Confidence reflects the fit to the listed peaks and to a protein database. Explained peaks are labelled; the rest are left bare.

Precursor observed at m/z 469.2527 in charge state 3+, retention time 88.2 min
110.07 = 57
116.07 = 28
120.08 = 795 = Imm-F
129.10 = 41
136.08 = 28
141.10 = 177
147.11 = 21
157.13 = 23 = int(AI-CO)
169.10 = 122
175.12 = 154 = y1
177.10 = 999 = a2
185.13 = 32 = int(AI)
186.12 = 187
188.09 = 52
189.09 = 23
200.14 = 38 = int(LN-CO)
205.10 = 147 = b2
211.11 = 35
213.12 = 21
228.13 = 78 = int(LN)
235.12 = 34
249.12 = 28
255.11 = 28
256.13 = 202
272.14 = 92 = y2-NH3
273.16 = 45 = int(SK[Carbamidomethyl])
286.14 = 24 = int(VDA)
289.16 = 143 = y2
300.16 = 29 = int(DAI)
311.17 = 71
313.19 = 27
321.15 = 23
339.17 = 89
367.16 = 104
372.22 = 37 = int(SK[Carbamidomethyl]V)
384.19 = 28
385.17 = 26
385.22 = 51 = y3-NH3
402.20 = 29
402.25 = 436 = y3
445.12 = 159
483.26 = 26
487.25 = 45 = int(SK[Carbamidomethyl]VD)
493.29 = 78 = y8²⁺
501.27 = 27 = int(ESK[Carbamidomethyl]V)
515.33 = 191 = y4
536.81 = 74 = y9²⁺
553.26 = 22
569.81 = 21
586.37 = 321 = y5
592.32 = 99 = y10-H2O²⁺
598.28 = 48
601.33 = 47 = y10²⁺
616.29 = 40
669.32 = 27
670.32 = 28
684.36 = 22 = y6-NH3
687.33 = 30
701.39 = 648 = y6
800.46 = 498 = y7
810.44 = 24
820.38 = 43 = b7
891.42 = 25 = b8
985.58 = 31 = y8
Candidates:
#1 GFESK[Carbamidomethyl]VDAILNR | probable
Mods: carbamidomethylation on K5; Formula: C61H100N18O20; Calculated mass: 1404.7361 Da; Precursor error: +0.1 ppm; Intensity explained: 73%; Backbone bonds with an ion: 10 of 11; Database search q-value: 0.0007

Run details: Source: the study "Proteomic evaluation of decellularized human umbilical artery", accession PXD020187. The sample was prepared from Homo sapiens. Enzyme used for proteolysis: trypsin. Note that the data were acquired on LTQ with HCD fragmentation.